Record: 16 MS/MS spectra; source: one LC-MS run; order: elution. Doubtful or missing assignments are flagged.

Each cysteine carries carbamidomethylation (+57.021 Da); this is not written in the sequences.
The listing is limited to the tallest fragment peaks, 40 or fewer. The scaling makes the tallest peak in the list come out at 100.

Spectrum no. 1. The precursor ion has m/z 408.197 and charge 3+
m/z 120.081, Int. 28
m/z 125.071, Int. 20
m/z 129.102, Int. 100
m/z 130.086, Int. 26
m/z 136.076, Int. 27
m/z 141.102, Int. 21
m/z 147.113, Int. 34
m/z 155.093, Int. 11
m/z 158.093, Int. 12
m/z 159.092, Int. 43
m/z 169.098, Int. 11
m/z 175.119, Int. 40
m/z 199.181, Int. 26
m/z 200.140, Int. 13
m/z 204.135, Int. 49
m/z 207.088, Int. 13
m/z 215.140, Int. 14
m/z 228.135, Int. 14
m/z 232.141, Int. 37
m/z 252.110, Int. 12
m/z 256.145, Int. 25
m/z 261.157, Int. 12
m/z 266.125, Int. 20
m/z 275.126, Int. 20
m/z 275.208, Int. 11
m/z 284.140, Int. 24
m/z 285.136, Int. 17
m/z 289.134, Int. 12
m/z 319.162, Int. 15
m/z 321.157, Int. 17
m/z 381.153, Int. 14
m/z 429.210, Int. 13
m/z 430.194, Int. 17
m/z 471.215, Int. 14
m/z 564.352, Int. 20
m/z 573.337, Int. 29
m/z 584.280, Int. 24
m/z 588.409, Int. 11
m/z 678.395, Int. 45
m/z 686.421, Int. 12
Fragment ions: 120.081 imm F | 129.102 y1-H2O | 130.086 y1-NH3 | 141.102 a2 | 147.113 y1 | 159.092 imm W | 169.098 b2 | 204.135 y2 | 319.162 y3 | 381.153 int HQN(+0.98) | 429.210 y4-H2O | 430.194 y4-NH3 | 471.215 int WFH | 584.280 y5
Best match: APWFHHQN(+0.98)GK
Certainty: almost certain, 99%
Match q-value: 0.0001 | From protein: glycerophosphodiester phosphodiesterase (glpQ, D5REY0) | Residues: 168-177 | Residues the ladder does not order: A1-P2, W3-H5, H6-Q7

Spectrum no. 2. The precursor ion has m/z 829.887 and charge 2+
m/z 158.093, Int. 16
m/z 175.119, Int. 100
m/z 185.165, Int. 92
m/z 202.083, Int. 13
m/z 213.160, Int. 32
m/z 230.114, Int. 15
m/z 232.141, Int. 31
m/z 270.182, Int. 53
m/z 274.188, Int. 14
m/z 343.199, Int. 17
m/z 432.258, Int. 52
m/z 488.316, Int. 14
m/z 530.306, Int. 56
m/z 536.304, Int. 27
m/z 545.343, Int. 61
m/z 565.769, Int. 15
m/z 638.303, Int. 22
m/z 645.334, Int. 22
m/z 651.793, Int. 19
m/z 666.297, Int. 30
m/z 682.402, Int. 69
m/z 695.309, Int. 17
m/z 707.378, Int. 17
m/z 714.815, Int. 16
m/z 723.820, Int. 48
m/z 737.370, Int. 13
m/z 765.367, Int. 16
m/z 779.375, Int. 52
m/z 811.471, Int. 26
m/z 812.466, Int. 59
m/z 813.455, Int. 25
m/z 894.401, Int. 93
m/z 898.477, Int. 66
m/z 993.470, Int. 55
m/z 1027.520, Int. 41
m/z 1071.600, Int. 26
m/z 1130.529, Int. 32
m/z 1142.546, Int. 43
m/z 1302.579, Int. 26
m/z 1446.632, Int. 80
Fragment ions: 158.093 y1-NH3 | 175.119 y1 | 185.165 a2 | 213.160 b2 | 270.182 b3 | 274.188 y2 | 488.316 y4 | 545.343 y5 | 651.793 y11²⁺ | 682.402 y6 | 695.309 y12²⁺ | 714.815 y13-H2O²⁺ | 723.820 y13²⁺ | 898.477 y8 | 1027.520 y9 | 1142.546 y10 | 1302.579 y11 | 1446.632 y13
Best match: VIGSCDESEHGTIVR
Certainty: highly likely, 90%
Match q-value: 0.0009 | From protein: DNA gyrase subunit B (gyrB, D5RE78) | Residues: 157-171 | Residues the ladder does not order: V1-I2, S8-E9, T12-I13

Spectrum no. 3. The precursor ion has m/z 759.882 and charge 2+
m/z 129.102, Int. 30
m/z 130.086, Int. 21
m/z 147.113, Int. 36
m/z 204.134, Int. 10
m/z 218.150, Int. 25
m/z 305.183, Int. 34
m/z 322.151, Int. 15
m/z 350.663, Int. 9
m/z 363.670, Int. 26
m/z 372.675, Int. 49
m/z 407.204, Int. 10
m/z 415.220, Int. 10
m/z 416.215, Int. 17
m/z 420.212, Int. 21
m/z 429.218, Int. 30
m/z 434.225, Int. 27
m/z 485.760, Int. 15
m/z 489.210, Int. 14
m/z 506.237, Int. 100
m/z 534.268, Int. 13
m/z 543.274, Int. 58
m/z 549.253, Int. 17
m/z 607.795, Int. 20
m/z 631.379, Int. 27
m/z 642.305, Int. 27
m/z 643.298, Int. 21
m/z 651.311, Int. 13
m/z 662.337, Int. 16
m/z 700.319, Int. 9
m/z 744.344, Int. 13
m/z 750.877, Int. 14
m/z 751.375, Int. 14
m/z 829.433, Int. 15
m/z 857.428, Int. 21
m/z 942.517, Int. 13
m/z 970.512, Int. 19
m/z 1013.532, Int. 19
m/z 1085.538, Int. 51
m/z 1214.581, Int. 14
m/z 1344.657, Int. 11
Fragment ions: -
Best match: no reliable match

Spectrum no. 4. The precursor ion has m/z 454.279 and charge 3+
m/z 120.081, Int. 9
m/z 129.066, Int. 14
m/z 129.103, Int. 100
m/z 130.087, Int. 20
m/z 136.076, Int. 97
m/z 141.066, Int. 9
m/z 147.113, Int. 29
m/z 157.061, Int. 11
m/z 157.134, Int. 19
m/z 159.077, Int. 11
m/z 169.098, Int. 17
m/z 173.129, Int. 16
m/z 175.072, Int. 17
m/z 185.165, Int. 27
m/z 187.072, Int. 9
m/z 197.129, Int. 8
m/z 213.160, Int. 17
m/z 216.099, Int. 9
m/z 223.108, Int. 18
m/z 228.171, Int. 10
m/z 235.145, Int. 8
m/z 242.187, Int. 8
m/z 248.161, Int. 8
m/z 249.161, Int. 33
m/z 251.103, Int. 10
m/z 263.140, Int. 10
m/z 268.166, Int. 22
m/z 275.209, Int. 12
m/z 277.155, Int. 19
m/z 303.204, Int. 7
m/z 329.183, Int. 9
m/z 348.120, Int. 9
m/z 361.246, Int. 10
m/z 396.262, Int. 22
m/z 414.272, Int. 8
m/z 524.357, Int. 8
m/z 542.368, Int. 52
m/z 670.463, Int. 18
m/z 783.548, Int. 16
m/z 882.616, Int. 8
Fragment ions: 129.103 y1-H2O | 130.087 y1-NH3 | 136.076 imm Y | 147.113 y1 | 175.072 a2 | 268.166 int PAV | 275.209 y2 | 348.120 b3-H2O | 396.262 int KPAV | 542.368 y5 | 670.463 y6 | 783.548 y7 | 882.616 y8
Best match: N(+0.98)SYLVIKPAVKK
Certainty: highly likely, 95%
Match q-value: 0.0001 | From protein: Large ribosomal subunit protein uL3 (rplC, Q8RIF5) | Residues: 197-208 | Residues the ladder does not order: N1-L4, P8-V10

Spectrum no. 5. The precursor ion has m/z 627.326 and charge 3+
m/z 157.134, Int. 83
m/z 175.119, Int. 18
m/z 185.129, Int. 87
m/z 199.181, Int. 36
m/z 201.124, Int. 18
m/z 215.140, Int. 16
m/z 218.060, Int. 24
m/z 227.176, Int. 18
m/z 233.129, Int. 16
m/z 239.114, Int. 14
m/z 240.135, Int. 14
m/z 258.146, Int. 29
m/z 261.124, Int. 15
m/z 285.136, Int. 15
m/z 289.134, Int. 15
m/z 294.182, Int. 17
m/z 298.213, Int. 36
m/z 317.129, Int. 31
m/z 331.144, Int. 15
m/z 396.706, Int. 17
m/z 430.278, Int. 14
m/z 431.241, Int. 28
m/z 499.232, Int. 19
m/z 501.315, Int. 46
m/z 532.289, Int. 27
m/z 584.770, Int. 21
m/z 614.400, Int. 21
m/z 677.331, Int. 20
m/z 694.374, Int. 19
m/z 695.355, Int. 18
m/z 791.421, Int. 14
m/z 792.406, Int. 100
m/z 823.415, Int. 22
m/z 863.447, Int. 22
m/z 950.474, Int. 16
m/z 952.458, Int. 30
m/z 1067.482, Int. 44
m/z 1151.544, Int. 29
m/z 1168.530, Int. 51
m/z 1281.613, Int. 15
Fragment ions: 157.134 a2 | 185.129 b2 | 199.181 int II-CO | 218.060 int CG | 227.176 int II | 233.129 int PY-CO | 239.114 int TH | 261.124 int PY | 285.136 int HF | 294.182 y2 | 298.213 b3 | 317.129 int CGV | 331.144 int ICG | 396.706 y6²⁺ | 431.241 y3 | 499.232 int PYTH | 532.289 y4 | 695.355 y5 | 792.406 y6 | 863.447 y7 | 950.474 y8 | 1151.544 y10
Best match: LAIICGVSNSAPYTHFK with an M+2 precursor
Certainty: almost certain, 99%
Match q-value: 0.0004 | From protein: Transcriptional regulator, TetR family (HMPREF0397_0169, D5RAD4) | Residues: 35-51 | Residues the ladder does not order: L1-A2, I4-V7, S8-N9, F16-K17

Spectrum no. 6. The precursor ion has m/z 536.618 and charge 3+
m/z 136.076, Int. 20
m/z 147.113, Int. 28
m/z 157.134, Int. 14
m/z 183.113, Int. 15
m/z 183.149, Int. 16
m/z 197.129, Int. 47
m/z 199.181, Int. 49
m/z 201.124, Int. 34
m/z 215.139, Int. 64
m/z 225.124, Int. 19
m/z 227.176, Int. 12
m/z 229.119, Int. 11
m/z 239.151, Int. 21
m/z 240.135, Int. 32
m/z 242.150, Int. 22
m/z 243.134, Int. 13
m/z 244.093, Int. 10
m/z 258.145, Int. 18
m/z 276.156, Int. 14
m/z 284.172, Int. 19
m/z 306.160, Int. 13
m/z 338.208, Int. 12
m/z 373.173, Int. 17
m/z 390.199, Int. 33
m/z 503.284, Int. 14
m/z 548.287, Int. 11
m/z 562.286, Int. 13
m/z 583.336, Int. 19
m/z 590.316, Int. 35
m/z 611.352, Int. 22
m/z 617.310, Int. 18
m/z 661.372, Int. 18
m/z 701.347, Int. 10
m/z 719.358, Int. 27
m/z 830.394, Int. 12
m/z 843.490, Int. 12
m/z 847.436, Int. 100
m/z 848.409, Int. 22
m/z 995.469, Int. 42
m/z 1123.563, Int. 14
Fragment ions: 147.113 y1 | 183.113 int SL-H2O | 199.181 int LL-CO | 201.124 int SL | 215.139 a2 | 225.124 b2-H2O | 227.176 int LL | 242.150 int LQ | 243.134 b2 | 244.093 int NE | 258.145 y2-H2O | 276.156 y2 | 338.208 b3-H2O | 373.173 y3-NH3 | 390.199 y3 | 503.284 y4 | 562.286 y9²⁺ | 590.316 y5 | 617.310 y10-H2O²⁺ | 701.347 y6-H2O | 719.358 y6 | 830.394 y7-H2O | 848.409 y7 | 995.469 y8 | 1123.563 y9
Best match: ELLQKFEESLNEK with an M+1 precursor
Certainty: almost certain, 99%
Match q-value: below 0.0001 | From protein: Chaperone protein DnaJ (dnaJ, Q8RH03) | Residues: 359-371 | Residues the ladder does not order: E1-L2, L3-Q4

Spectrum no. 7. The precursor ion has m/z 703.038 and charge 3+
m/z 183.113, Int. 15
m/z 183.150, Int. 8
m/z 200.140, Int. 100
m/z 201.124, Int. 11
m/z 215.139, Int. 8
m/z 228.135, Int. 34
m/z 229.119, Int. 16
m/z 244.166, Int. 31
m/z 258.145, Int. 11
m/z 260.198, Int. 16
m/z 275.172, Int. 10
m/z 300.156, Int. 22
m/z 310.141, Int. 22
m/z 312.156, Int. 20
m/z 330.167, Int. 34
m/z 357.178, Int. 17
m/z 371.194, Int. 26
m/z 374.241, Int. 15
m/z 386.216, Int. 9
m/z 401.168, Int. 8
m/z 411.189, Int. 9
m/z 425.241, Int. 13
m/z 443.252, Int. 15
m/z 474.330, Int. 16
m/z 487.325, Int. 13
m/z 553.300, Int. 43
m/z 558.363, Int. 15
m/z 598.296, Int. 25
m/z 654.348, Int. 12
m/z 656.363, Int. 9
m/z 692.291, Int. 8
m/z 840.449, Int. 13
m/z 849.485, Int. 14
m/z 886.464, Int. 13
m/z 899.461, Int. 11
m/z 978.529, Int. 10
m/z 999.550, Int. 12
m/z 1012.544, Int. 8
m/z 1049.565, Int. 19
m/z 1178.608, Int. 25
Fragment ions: 201.124 a2 | 229.119 b2 | 244.166 y2 | 310.141 int PPD | 312.156 b3-H2O | 330.167 b3 | 371.194 int VPSS | 401.168 int PSSE | 411.189 int TPPD | 425.241 b4-H2O | 443.252 b4 | 553.300 y5 | 654.348 y6 | 656.363 b6 | 840.449 b8
Best match: LDTLNVPSSEPLSVTPPDPK with an M+1 precursor
Certainty: highly likely, 90%
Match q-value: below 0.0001 | From protein: Autotransporter domain-containing protein (HMPREF0397_1414, D5RDX9) | Residues: 228-247 | Residues the ladder does not order: L1-D2, N5-V6, P7-S8, S9-V14, P16-D18, P19-K20

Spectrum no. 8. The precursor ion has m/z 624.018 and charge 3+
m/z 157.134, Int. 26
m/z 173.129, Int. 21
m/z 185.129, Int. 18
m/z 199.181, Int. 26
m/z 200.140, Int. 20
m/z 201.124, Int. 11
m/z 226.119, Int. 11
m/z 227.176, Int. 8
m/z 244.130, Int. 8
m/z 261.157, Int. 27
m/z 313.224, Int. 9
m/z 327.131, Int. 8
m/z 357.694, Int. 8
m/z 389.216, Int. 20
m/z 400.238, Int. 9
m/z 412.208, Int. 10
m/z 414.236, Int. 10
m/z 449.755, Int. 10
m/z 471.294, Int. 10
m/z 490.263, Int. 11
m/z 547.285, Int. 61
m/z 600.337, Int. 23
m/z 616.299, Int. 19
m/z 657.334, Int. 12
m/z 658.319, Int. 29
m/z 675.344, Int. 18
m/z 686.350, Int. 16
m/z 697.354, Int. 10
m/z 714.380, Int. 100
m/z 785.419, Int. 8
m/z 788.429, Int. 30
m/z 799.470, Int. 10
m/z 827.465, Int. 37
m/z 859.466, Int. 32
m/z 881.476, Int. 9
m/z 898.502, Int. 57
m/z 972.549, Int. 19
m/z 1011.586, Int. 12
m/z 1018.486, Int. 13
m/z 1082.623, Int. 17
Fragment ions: 157.134 int IA-CO | 173.129 int IS-CO | 185.129 int IA | 200.140 b2 | 201.124 int IS | 244.130 y2-NH3 | 261.157 y2 | 313.224 b3 | 357.694 b7²⁺ | 389.216 y4 | 414.236 b8²⁺ | 449.755 b9²⁺ | 471.294 b5 | 490.263 y5 | 547.285 y6 | 600.337 b6 | 657.334 y7-H2O | 658.319 y7-NH3 | 675.344 y7 | 697.354 b7-NH3 | 714.380 b7 | 788.429 y8 | 799.470 a8 | 827.465 b8 | 859.466 y9 | 881.476 b9-NH3 | 898.502 b9 | 972.549 y10 | 1011.586 b10 | 1082.623 b11
Best match: GK(+14.02)ISAENIALALQGTGANK
Certainty: highly likely, 90%
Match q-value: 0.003 | From protein: Outer membrane autotransporter barrel domain protein (HMPREF0397_1639, D5REK4) | Residues: 1792-1810 | Residues the ladder does not order: G1-K2, S4-A5, G16-A17, N18-K19

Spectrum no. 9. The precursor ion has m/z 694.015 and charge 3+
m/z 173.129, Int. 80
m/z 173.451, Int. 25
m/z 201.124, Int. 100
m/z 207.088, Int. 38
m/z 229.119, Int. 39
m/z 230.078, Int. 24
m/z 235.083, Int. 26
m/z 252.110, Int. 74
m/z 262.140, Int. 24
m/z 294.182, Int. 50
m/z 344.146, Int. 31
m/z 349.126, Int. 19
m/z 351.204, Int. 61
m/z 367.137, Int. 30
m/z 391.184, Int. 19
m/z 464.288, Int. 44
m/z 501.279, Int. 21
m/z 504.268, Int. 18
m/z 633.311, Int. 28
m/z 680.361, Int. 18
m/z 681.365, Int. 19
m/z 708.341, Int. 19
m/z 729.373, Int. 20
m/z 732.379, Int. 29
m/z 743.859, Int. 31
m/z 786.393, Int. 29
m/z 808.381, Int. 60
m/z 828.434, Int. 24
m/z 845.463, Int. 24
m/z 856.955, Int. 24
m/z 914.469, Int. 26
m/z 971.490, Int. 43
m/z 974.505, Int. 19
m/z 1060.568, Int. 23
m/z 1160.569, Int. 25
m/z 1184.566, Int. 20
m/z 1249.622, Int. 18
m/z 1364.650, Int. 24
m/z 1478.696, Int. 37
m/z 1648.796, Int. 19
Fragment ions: 230.078 int ND | 235.083 b2-NH3 | 252.110 b2 | 294.182 y2 | 349.126 b3-H2O | 351.204 y3 | 367.137 b3 | 464.288 y4 | 708.341 b12²⁺ | 743.859 b13²⁺ | 808.381 b14²⁺ | 856.955 y15²⁺ | 914.469 y16²⁺ | 971.490 y17²⁺ | 1060.568 y10
Best match: HNDYFSVRPEIGAELGFK with an M+1 precursor
Certainty: almost certain, 99%
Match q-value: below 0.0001 | From protein: Autotransporter beta-domain protein (HMPREF0397_1159, D5RD74) | Residues: 2228-2245 | Residues the ladder does not order: Y4-R8, P9-G12, F17-K18

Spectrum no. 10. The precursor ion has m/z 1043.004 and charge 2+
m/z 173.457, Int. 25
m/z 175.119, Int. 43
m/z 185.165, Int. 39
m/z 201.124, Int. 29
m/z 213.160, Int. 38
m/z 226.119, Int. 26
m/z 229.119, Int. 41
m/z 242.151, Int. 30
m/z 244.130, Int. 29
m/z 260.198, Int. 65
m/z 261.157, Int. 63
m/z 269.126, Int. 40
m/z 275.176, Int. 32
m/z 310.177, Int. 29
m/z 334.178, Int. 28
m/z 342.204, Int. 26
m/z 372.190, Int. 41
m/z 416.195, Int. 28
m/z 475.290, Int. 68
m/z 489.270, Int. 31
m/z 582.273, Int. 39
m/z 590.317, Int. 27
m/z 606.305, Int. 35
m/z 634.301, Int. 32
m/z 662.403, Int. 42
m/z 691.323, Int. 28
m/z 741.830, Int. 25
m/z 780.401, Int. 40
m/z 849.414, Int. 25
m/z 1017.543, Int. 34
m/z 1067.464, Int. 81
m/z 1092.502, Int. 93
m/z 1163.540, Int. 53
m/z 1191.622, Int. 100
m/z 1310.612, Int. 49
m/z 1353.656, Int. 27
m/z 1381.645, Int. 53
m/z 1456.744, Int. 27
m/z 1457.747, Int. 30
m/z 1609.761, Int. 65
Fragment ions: 244.130 y2-NH3 | 261.157 y2 | 269.126 int NPG | 334.178 b3 | 342.204 int LVE | 372.190 y3-H2O | 416.195 int FNPG | 489.270 y4 | 606.305 a5 | 634.301 b5 | 691.323 b6 | 741.830 b13²⁺ | 1017.543 y9 | 1067.464 b9
Best match: LGYYHGDFNPGNFLVENK with an M+1 precursor
Certainty: highly likely, 90%
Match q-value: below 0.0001 | From protein: Lipopolysaccharide biosynthesis protein (HMPREF0397_0554, D5RBG9) | Residues: 147-164 | Residues the ladder does not order: L1-Y3, Y4-H5, D7-N9, P10-F13, V15-E16, N17-K18

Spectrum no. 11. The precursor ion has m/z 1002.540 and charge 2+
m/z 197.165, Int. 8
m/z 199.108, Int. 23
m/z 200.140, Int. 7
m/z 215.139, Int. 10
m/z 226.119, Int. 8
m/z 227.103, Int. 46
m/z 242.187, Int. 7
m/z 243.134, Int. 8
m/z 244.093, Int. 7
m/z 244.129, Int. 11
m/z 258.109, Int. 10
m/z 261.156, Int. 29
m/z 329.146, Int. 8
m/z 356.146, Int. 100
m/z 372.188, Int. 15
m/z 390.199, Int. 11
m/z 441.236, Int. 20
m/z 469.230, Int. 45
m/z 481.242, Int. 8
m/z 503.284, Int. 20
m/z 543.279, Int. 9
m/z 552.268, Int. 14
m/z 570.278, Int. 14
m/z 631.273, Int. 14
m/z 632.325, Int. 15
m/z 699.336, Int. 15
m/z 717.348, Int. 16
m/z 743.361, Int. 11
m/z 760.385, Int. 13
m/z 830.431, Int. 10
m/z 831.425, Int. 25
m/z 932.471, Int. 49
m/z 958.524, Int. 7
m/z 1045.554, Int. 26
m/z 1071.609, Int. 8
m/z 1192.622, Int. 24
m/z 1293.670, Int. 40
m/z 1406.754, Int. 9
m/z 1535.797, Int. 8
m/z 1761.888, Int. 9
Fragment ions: 199.108 int PE-CO | 215.139 int IT | 227.103 int PE | 242.187 b2 | 243.134 int EI | 244.093 int EN | 244.129 y2-NH3 | 258.109 int QE | 261.156 y2 | 329.146 int AQE | 356.146 int PEE | 372.188 y3-H2O | 390.199 y3 | 469.230 int LPEE | 503.284 y4 | 570.278 int PEEIT | 632.325 y5 | 717.348 int PEEITF | 743.361 y6-NH3 | 760.385 y6 | 831.425 y7 | 932.471 y8 | 958.524 b8 | 1045.554 y9 | 1071.609 b9 | 1192.622 y10 | 1293.670 y11 | 1406.754 y12 | 1535.797 y13 | 1761.888 y15
Best match: KLPEEITFITAQELENK with an M+1 precursor
Certainty: almost certain, 99%
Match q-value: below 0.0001 | From protein: Aspartate--ammonia ligase (asnA, P58824) | Residues: 162-178 | Residues the ladder does not order: K1-L2, P3-E4, N16-K17

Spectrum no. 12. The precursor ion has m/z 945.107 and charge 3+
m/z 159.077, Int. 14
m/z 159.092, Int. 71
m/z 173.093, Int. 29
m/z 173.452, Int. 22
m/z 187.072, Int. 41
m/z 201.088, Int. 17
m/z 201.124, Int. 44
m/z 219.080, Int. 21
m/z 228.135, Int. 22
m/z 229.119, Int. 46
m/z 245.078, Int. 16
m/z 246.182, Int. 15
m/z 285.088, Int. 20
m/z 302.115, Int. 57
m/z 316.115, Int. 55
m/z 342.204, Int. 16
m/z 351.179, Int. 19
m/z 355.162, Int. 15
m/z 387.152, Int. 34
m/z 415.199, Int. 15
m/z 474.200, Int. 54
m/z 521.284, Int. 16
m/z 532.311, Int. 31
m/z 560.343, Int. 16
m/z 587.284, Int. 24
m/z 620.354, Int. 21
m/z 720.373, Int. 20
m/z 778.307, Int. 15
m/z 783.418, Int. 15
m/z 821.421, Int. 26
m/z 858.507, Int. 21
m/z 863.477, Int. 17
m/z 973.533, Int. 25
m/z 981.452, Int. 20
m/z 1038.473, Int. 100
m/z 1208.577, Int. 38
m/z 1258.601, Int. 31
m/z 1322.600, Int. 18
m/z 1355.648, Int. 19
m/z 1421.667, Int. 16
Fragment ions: 159.092 imm W | 173.093 b2 | 228.135 int GIG | 246.182 y2 | 342.204 int DII | 415.199 int WDI | 474.200 b4 | 560.343 y5 | 587.284 b5 | 720.373 y6 | 821.421 y7 | 981.452 y8 | 1038.473 y9 | 1208.577 y11 | 1355.648 y12
Best match: TAWDIISGKN(+0.98)CTEFGIGCTCSNLVK with an M+1 precursor
Certainty: more likely than not, 75%
Alternative assignments: TAWDIISGKNCTEFGIGCTCSNLVK with an M+2 precursor [less likely, 15%]
From protein: L-lactate dehydrogenase (ldh, Q8RED8) | Residues: 220-244

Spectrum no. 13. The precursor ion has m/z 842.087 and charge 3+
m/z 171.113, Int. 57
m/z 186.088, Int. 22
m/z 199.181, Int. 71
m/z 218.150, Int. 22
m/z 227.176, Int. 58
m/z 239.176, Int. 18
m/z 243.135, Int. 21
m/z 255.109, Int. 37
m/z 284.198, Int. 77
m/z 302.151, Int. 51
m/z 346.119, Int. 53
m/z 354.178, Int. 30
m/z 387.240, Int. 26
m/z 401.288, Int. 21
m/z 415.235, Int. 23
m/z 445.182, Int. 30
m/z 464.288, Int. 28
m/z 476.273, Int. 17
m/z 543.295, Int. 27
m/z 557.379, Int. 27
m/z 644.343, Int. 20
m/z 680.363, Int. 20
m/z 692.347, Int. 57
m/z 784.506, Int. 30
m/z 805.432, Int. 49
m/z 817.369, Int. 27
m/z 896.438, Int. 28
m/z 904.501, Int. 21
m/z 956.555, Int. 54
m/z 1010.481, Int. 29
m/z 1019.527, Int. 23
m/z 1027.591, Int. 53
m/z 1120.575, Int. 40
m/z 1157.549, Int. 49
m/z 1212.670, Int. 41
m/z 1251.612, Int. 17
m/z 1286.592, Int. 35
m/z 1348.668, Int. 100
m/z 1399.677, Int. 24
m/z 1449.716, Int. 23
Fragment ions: 186.088 b2 | 346.119 b3 | 476.273 y4 | 692.347 y6 | 805.432 y7 | 904.501 y8 | 1019.527 y9 | 1120.575 y10 | 1157.549 b11-H2O | 1251.612 y11 | 1348.668 y12 | 1449.716 y13
Best match: ANCVAP(+15.99)GFIQTPMTDVLSEDTIK with an M+1 precursor
Certainty: more likely than not, 65%
Alternative assignments: ANCVAPGFIQTPM(+15.99)TDVLSEDTIK with an M+1 precursor [less likely, 25%]
From protein: 3-oxoacyl-[acyl-carrier-protein] reductase (fabG, D5RE93) | Residues: 176-198

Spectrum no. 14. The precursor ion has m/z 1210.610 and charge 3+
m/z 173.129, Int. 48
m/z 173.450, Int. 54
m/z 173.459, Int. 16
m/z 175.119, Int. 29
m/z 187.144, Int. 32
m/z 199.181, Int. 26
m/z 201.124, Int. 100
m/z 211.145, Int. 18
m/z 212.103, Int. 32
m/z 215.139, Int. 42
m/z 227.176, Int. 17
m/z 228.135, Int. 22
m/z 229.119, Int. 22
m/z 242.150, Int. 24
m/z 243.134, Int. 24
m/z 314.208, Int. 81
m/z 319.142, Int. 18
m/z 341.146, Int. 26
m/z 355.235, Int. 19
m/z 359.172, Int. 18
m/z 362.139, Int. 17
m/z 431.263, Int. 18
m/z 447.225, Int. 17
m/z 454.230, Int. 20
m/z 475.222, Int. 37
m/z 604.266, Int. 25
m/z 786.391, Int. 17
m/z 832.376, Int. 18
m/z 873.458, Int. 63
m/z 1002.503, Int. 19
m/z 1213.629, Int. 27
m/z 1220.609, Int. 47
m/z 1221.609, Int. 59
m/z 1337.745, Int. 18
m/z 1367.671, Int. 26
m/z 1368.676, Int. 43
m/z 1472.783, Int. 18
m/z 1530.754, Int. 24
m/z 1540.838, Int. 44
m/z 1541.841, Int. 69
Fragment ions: -
Best match: not identified

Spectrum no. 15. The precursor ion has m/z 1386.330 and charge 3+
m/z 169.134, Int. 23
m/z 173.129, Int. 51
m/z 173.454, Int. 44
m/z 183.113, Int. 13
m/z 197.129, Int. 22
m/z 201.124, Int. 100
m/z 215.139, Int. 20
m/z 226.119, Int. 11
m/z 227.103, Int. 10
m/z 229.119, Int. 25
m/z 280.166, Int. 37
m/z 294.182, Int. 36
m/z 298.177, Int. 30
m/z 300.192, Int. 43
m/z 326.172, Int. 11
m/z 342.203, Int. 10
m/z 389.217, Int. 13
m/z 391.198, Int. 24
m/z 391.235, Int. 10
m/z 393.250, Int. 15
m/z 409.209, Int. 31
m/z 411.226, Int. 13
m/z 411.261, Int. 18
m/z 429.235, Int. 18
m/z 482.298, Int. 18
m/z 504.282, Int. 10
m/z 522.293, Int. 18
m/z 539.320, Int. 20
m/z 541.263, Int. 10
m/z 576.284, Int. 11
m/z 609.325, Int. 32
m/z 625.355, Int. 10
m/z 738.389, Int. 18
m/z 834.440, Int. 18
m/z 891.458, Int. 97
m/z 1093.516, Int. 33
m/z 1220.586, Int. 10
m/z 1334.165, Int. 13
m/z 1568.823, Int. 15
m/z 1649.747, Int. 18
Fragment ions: 169.134 int PV-CO | 173.129 a2 | 183.113 b2-H2O | 197.129 int PV | 201.124 b2 | 215.139 int TL | 226.119 int PQ | 227.103 int EP | 229.119 int VE | 280.166 int PVT-H2O | 294.182 y2 | 298.177 int PVT | 300.192 b3 | 326.172 int VEP | 342.203 int LVE | 389.217 int AGIF | 391.198 y3-H2O | 409.209 y3 | 411.226 b4-H2O | 411.261 int PVTL | 429.235 b4 | 482.298 int PVTLA | 504.282 y4-H2O | 522.293 y4 | 539.320 int PVTLAG | 541.263 int PQSLD | 609.325 y5 | 625.355 b6 | 834.440 y7 | 891.458 y8 | 1093.516 y10 | 1649.747 y15
Best match: SLVEPVTLAGIFAGAN(+0.98)GAMVEVHENPDCALSDGPQSLDFK
Certainty: more likely than not, 75%
Alternative assignments: SLVEPVTLAGIFAGANGAMVEVHEN(+0.98)PDCALSDGPQSLDFK [less likely, 10%]; something unlisted [less likely, 15%]
From protein: 3-deoxy-7-phosphoheptulonate synthase (aroF, D5RB66) | Residues: 275-314

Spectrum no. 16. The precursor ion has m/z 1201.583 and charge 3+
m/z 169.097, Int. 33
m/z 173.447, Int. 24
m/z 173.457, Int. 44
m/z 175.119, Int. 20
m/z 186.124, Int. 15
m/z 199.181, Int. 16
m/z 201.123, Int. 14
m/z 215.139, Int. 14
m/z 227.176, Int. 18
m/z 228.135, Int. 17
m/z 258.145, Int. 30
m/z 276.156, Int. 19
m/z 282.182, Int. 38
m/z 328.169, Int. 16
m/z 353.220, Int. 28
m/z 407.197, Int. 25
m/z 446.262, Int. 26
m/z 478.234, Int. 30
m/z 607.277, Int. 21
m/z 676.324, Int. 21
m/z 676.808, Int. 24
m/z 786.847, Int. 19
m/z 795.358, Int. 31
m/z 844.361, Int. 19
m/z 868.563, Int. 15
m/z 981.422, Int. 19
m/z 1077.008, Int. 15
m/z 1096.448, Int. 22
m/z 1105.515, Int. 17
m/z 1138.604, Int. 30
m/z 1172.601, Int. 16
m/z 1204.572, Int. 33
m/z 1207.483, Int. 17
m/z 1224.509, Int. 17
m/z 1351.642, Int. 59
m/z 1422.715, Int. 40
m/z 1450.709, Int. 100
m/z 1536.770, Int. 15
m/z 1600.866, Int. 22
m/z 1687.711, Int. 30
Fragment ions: 169.097 int PA | 199.181 int LL-CO | 215.139 int TL | 227.176 int LL | 258.145 y2-H2O | 276.156 y2 | 282.182 int PAL | 328.169 b3-H2O | 353.220 int PALA | 407.197 y3 | 478.234 y4 | 607.277 y5 | 676.324 b11²⁺ | 676.808 y12²⁺ | 786.847 y14²⁺ | 795.358 y7 | 844.361 y15²⁺ | 981.422 y9 | 1077.008 y20²⁺ | 1096.448 y10 | 1204.572 b10 | 1207.483 y11-NH3 | 1224.509 y11 | 1351.642 b11 | 1422.715 a12 | 1450.709 b12 | 1687.711 y15
Best match: MTLLDDMREVFVPALALN(+0.98)GYKQDADSTEAMEK
Certainty: highly likely, 90%
From protein: ABC transporter, solute-binding protein (potD, D5RAM6) | Residues: 160-191 | Residues the ladder does not order: M1-V10, P13-L17, G19-Y20, A24-D25, S26-T27, E31-K32

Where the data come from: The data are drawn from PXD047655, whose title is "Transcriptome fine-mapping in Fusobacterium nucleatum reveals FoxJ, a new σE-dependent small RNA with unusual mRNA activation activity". The origin of the sample is Fusobacterium nucleatum subsp. nucleatum ATCC 23726. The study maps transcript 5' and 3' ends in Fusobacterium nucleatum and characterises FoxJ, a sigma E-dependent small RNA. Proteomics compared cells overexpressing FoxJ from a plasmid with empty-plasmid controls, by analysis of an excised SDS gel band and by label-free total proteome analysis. Sample details: strain: ATCC 23726; material: cells; genome: NZ_CP028109.1. Proteolytic enzyme: trypsin. Spectra were acquired by HCD fragmentation; the instrument was Orbitrap Fusion.